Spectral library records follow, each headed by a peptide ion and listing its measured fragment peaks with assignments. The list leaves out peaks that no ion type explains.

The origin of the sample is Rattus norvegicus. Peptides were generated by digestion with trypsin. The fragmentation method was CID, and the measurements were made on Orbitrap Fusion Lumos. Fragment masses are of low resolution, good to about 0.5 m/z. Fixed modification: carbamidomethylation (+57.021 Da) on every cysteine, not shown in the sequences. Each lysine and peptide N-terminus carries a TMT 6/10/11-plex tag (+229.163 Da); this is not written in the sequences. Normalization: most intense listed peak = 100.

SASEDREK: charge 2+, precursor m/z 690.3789
317.23 [3] <b1>
376.30 [9] <y1>
475.28 [4] <b3>
487.28 [3] <y2-H2O>
505.28 [5] <y2>
586.28 [2] <b4-H2O>
604.25 [14] <b4>
661.39 [43] <y3>
662.47 [6] <y3 iso1>
681.54 [100] <parent-H2O++>
719.31 [41] <b5>
720.17 [2] <b5 iso1>
776.40 [16] <y4>
777.49 [2] <y4 iso1>
875.47 [3] <b6>
976.45 [3] <a7>
992.46 [5] <y6>
1004.54 [8] <b7>
1005.37 [1] <b7 iso1>
1063.60 [5] <y7>
ID confidence: very high

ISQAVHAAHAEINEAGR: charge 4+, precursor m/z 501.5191
232.13 [3] <y2>
303.16 [15] <y3>
343.21 [4] <b1>
382.42 [16] <b9+++>
406.13 [11] <b10+++>
426.07 [14] <y12+++>
432.14 [18] <y4>
449.01 [100] <b11+++>
486.79 [37] <b12+++>
546.19 [36] <y5>
547.13 [11] <y5 iso1>
558.23 [8] <b3>
567.88 [21] <b14+++>
569.76 [8] <y11++>
573.01 [37] <b9++>
629.37 [20] <b4>
630.28 [8] <b4 iso1>
638.45 [33] <y12++>
659.27 [23] <y6>
660.31 [10] <y6 iso1>
673.03 [49] <b11++>
728.41 [11] <b5>
729.49 [14] <b12++>
788.31 [5] <y7>
ID confidence: very high

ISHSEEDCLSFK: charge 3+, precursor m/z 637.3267
376.29 [46] <y1>
377.24 [6] <y1 iso1>
456.83 [13] <b6++>
505.21 [17] <b7-H2O++ or y2-H2O>
514.36 [58] <b7++>
523.29 [66] <y2>
524.34 [6] <y2 iso1>
564.30 [3] <y7++>
567.39 [13] <b3>
568.41 [5] <b3 iso1>
594.38 [100] <b8++>
610.33 [96] <y3>
611.30 [27] <y3 iso1>
628.88 [4] <y8++>
631.58 [77] <parent-H2O+++>
650.97 [34] <b9++>
685.52 [70] <b10-H2O++>
694.42 [47] <b10++>
723.47 [25] <y4>
724.41 [5] <y4 iso1>
759.02 [30] <b11-H2O++>
765.36 [8] <b5-H2O>
766.31 [3] <b5-H2O iso1>
883.39 [16] <y5>
884.43 [5] <y5 iso1>
912.41 [3] <b6>
998.43 [5] <y6>
1027.44 [8] <b7>
1127.60 [4] <y7>
ID confidence: very high